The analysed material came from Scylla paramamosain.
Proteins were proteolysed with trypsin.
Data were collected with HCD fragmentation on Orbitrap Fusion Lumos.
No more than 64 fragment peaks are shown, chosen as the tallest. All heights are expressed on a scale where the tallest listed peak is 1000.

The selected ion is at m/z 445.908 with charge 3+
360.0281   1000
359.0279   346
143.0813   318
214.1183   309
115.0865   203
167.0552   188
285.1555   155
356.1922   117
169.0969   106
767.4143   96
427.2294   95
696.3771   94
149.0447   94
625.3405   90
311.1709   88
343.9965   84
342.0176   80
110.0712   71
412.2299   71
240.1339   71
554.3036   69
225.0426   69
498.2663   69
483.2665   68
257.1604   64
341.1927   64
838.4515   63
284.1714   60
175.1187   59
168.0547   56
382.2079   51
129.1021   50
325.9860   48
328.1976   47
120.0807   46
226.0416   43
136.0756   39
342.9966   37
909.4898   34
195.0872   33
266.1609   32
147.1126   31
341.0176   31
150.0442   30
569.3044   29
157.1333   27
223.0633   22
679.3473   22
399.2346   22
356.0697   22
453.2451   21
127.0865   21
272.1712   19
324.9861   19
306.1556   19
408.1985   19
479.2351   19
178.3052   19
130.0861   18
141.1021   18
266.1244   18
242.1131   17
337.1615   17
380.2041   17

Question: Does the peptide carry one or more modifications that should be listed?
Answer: Nope.

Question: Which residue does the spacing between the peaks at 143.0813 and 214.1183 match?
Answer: The match is alanine (A): gap 71.0370, residue mass 71.0371.

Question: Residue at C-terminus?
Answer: That is lysine (K).

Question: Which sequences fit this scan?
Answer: AAAAAAAAAAAAAAGHK
Probability: 0.99

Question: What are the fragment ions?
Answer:
147.1126	y1
284.1714	y2
341.1927	y3
412.2299	y4
483.2665	y5
554.3036	y6
625.3405	y7
696.3771	y8
767.4143	y9
838.4515	y10
909.4898	y11
143.0813	b2
214.1183	b3
285.1555	b4
356.1922	b5
427.2294	b6
498.2663	b7
569.3044	b8
129.1021	y1-H2O
130.0861	y1-NH3
266.1609	y2-H2O
679.3473	y8-NH3
115.0865	a2
257.1604	a4
328.1976	a5
399.2346	a6
195.0872	GH internal
266.1244	AGH internal
337.1615	AAGH internal
110.0712	imm(H)

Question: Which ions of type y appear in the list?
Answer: y1, y2, y3, y4, y5, y6, y7, y8, y9, y10 and y11.